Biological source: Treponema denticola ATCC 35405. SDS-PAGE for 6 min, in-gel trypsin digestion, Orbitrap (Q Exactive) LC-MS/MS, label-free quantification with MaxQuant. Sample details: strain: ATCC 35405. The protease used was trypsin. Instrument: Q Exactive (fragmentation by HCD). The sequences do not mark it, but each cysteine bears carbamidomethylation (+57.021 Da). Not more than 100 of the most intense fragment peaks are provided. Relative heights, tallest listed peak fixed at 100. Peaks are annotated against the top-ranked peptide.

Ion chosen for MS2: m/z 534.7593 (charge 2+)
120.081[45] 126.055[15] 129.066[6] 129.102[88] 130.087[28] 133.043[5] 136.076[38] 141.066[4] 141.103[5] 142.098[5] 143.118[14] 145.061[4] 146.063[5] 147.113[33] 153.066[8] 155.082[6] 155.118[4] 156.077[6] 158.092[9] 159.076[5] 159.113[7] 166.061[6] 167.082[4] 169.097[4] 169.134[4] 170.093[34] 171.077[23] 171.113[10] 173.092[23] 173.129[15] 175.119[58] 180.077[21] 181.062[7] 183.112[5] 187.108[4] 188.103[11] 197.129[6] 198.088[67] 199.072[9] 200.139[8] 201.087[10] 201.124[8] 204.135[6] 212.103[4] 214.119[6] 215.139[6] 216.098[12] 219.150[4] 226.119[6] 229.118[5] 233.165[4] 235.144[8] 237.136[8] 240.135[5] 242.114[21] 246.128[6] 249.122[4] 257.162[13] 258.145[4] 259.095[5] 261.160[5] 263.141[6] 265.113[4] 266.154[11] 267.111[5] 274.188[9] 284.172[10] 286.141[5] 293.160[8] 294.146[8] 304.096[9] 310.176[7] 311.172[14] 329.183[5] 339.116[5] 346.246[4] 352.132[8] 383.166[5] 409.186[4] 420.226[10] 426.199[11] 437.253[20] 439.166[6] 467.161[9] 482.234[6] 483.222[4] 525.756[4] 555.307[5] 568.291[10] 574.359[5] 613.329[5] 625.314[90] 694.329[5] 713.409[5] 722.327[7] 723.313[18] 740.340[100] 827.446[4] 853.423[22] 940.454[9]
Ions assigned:
175.12: y1 +R
274.19: y2 +V
437.25: y3 +Y
568.29: y4 +M
625.31: y5 +G
740.34: y6 +N(+0.98)
853.42: y7 +I
940.45: y8 +S
216.10: b2 +QS
329.18: b3 +I
158.09: y1-17
257.16: y2-17
420.23: y3-17
723.31: y6-17
198.09: b2-18
199.07: b2-17
311.17: b3-18
426.20: b4-18
483.22: b5-18
188.10: a2
525.76: parent-18(2+)
173.13: int(SI-28)
183.11: int(SI-18)
201.12: int(SI)
229.12: int(IN(+0.98))
235.14: int(YV-28)
263.14: int(YV)
286.14: int(IN(+0.98)G)
304.10: int(N(+0.98)GM)
352.13: int(GMY)
467.16: int(N(+0.98)GMY)
136.08: Imm-Y
Plausible peptides:
- QSIN(+0.98)GMYVR (very high)
Elemental formula: C45H73N13O15S
Theoretical neutral mass: 1067.5070 Da
Explained intensity: 48%
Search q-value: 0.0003
Protein match: Protein PyrBI (pyrBI, Q04595)
Order not fixed by the main ion series: none